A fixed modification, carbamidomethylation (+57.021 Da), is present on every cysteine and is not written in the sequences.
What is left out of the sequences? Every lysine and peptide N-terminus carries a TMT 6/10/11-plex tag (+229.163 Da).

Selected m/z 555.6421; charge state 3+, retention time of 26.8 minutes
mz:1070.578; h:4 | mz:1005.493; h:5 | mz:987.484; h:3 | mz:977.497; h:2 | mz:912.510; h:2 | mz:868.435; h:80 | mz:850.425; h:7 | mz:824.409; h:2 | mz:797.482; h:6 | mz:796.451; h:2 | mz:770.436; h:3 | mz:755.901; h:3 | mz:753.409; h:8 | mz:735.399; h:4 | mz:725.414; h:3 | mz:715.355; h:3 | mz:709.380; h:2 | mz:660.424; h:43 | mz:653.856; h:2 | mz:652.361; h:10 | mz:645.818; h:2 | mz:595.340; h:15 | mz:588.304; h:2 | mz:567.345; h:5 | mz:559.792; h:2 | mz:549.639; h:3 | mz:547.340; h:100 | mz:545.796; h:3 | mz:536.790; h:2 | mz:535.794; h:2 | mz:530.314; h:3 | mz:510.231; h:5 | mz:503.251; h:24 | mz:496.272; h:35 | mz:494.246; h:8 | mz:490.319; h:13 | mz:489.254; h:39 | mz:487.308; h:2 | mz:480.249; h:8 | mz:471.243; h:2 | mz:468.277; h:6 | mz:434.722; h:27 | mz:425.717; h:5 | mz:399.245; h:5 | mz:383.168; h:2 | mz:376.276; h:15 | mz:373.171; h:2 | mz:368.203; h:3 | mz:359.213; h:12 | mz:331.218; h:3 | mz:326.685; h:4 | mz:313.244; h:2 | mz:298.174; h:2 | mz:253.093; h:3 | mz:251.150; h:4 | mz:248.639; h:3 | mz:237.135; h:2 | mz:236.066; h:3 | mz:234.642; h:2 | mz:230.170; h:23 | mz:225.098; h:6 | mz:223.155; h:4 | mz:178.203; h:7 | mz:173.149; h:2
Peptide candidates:
  EHVGTDHLGNK (0.99)
Chemical formula: C66[13C]8H119N19[15N]2O22
Precursor error: -0.2 ppm
Matched intensity: 84%
Cleavages seen: 10 of 10
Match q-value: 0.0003
Protein match: NADH dehydrogenase [ubiquinone] 1 alpha subcomplex assembly factor 2 (Ndufaf2, Q59J78)
Species: Mus musculus
Residues whose order the peaks leave open: none
Ions assigned: 223.16 HL-CO internal, 225.10 DH-CO internal, 230.17 intact tag, 237.14 HV internal, 248.64 b2++, 251.15 HL internal, 253.09 DH internal, 298.17 b3++, 326.69 b4++, 331.22 a1+, 359.21 b1+, 368.20 b5-H2O++, 373.17 VGTD internal, 376.28 y1+, 399.25 y5++, 425.72 b6-H2O++, 434.72 b6++, 468.28 a2+, 490.32 y2+, 494.25 b7-H2O++, 496.27 b2+, 503.25 b7++, 530.31 y3-NH3+, 535.79 y8++, 547.34 y3+, 549.64 precursor-H2O+++, 559.79 b8++, 567.35 a3+, 588.30 b9++, 595.34 b3+, 652.36 b4+, 653.86 y10++, 660.42 y4+, 725.41 a5+, 735.40 b5-H2O+, 753.41 b5+, 797.48 y5+, 850.43 b6-H2O+, 868.44 b6+, 912.51 y6+, 977.50 a7+, 987.48 b7-H2O+, 1005.49 b7+, 1070.58 y8+

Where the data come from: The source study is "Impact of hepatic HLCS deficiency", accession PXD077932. The sample comes from Mus musculus. Conditions of this sample: run type: fraction series; material: liver; genotype: Hlcs floxed; time: 24 h fasted; tmt mix: eGFP-injected control and iCre-injected Hlcs liver knockout; fraction: 16. Proteins were proteolysed with trypsin. Fragmentation was carried out by HCD, with Orbitrap Fusion Lumos as the instrument.